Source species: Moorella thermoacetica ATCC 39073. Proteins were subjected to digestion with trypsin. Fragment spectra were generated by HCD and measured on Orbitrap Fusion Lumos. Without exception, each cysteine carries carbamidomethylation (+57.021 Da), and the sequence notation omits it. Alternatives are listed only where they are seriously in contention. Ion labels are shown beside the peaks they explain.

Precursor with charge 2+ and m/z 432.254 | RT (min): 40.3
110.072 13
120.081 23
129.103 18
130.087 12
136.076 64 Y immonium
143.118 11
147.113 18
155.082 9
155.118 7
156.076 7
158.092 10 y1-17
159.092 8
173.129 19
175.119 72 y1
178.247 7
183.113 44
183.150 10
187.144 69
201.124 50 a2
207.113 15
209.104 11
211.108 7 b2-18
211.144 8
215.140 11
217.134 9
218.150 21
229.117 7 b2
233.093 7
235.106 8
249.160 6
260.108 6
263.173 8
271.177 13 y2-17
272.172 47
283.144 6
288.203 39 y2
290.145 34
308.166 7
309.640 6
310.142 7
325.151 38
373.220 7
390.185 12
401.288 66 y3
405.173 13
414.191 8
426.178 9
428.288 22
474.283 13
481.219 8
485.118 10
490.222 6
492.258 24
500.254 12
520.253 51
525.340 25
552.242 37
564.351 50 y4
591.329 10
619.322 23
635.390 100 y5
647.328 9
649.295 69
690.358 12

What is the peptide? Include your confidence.
EVAYIIR
Est. probability: 95%

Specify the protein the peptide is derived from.
pre-crRNA processing endonuclease (Moth_0497, Q2RL62), residues 123 to 129 (other genes whose proteins hold it: 3).

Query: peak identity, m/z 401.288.
The signal at m/z 401.288 is annotated y3: the last 3 residues (IIR), charge 1+.

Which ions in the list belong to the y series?
y1, y2, y3, y4 and y5.

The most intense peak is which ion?
At m/z 635.390: y5, corresponding to the last 5 residues (AYIIR), charge 1+.